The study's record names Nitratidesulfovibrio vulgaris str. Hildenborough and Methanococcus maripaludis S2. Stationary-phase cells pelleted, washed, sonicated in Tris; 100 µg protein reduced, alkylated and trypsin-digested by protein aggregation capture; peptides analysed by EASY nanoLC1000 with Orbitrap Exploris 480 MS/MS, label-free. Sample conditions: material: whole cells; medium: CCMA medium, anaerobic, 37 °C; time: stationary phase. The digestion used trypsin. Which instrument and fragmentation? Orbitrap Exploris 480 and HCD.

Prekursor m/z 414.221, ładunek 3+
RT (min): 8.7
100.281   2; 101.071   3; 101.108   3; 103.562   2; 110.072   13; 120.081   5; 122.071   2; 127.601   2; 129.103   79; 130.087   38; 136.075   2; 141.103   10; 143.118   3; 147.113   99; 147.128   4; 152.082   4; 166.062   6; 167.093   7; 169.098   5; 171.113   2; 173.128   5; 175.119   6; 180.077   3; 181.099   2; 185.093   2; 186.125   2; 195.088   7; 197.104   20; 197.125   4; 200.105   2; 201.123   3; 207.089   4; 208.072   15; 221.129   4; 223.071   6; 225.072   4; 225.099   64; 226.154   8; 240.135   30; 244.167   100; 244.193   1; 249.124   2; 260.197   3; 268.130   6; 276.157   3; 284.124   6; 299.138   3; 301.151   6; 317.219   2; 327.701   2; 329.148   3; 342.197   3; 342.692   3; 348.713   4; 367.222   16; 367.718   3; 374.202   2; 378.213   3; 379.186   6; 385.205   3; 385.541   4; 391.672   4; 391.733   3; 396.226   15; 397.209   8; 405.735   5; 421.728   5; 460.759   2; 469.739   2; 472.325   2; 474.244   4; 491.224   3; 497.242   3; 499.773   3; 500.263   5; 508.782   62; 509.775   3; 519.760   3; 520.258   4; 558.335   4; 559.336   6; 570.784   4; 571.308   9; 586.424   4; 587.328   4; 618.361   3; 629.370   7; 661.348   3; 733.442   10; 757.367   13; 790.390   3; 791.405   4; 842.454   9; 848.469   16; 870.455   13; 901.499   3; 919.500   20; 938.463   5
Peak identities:
| m/z | ion |
|---|---|
| 147.113 | y1 |
| 129.103 | y1-18 |
| 225.099 | b2 |
| 508.782 | y9^2+ |
| 130.087 | y1-17 |
| 919.500 | y8 |
| 197.104 | a2 |
| 367.222 | y6^2+ |
| 848.469 | y7 |
| 110.072 | immonium H |
| 733.442 | y6 |
| 141.103 | int PA-28 |
| 284.124 | int PAD |
| 500.263 | y9-17^2+ |
| 169.098 | int PA |
| 474.244 | int GRPY |
| 207.089 | b2-18 |
| 101.108 | immonium K |
| 260.197 | y2 |
| 901.499 | y8-18 |
| 499.773 | y9-18^2+ |
| 136.075 | immonium Y |
Peptide matches:
- SHPADGRPYIK, 99%
Monoisotopic mass: 1239.6360 Da | Intensity explained: 51% | Bond coverage: 6 of 10 | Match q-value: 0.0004 | Organism: Nitratidesulfovibrio vulgaris | Measured neutral mass: 1239.641 Da